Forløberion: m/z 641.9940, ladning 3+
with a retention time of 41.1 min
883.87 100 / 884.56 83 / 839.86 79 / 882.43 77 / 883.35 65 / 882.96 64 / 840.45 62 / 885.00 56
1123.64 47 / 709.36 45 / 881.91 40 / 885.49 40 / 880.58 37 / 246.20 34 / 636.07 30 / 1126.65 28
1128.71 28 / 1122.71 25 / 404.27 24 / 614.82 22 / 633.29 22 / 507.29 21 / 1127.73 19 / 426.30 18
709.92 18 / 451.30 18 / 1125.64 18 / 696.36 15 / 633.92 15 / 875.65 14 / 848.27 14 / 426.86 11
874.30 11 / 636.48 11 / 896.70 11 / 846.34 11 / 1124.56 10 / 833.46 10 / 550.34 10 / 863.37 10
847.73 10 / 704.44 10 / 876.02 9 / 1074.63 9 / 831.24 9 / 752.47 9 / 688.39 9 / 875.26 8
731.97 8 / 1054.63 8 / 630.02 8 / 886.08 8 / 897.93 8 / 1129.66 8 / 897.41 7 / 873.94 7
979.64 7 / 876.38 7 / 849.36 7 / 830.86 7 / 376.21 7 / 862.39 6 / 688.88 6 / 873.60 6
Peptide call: [TMTpro]-SDC[Carbamidomethyl]K[TMTpro]EFSSEAR
Confidence: 99%
Modified residues: a TMTpro tag on the N-terminus, carbamidomethylation on C3 and a TMTpro tag on K4
Formula: C68[13C]14H132N18[15N]4O28S
Source protein: Heat shock protein 75 kDa, mitochondrial (TRAP1, Q12931)
Protein positions: 259-269
Taxon: Homo sapiens
Measured neutral mass: 1922.960 Da
Peaks accounted for:
y2 246.20
b2 507.29
b4^2 550.34
b5^2 614.82
prec-18^3 636.07
b6^2 688.39
y6 696.36
y9^2 709.36
b7^2 731.97
b9-18^2 830.86
b9^2 839.86
b10^2 875.65

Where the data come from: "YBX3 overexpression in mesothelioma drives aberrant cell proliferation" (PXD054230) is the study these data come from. Origin (species): Homo sapiens. Sample conditions: material: cultured cells; mixed conditions: mesothelioma patient-derived cell lines 7T, 8T, 13T and healthy primary control cells. Proteins were subjected to digestion with trypsin. Instrument: Orbitrap Fusion Lumos, CID. Expect fragment mass errors of up to 0.5 m/z.